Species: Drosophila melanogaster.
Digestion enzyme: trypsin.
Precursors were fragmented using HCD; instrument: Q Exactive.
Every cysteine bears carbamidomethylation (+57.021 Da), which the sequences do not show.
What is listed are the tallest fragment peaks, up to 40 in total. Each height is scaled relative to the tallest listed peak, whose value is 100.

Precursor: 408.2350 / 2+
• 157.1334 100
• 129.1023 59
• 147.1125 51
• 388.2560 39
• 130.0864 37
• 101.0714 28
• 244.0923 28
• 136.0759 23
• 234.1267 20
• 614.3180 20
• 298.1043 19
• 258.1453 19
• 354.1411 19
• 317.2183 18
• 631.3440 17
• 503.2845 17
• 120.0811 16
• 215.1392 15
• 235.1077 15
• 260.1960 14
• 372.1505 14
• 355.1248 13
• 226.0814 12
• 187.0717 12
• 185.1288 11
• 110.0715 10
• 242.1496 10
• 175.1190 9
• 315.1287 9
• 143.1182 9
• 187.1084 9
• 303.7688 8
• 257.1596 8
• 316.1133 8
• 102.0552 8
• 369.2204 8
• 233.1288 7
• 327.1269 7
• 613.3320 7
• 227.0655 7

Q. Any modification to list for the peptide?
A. No.

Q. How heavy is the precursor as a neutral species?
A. 814.455 Da, obtained as 2 × (m/z − 1.00728).

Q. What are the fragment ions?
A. 157.13: a2, 129.10: y1-H2O, 147.11: y1, 388.26: y4, 130.09: y1-NH3, 101.07: imm(Q), 244.09: internal QD, 614.32: y6-NH3, 317.22: y3, 631.34: y6, 503.28: y5, 260.20: y2, 372.15: internal QDAG, 187.07: internal DA, 185.13: b2, 242.15: internal LQ, 315.13: internal QDA, 613.33: y6-H2O

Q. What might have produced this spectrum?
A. ALQDAGIK [secure]